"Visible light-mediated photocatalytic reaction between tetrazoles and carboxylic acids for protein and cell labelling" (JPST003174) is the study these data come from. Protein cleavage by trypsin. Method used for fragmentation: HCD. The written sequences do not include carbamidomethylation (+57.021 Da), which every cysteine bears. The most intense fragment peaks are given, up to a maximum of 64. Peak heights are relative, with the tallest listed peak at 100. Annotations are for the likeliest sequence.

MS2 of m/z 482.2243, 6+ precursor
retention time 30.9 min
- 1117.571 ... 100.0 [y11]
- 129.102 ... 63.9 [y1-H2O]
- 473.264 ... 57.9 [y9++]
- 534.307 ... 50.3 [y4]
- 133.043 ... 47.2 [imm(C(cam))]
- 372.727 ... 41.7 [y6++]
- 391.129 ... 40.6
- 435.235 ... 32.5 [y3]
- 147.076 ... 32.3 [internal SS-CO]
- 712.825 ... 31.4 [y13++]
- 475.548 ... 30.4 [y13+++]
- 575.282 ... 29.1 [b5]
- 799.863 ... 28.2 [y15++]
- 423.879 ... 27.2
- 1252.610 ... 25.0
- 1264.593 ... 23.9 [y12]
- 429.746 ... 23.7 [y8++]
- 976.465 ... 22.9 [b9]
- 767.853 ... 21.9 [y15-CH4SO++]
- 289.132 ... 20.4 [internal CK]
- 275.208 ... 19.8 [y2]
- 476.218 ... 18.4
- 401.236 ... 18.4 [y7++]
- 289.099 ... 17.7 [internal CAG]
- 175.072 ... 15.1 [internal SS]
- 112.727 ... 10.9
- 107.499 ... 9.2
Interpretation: IKDAM(ox)ICAGASGVSSCM(ox)GDSGGPLVCKK
Confidence in the match: 90%
PTMs: oxidation on M5 and oxidation on M17; Calculated monoisotopic mass: 2887.3006 Da; Precursor mass error: +0.5 ppm; Bonds covered: 13 of 27; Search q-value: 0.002; Precursor neutral mass: 2887.302 Da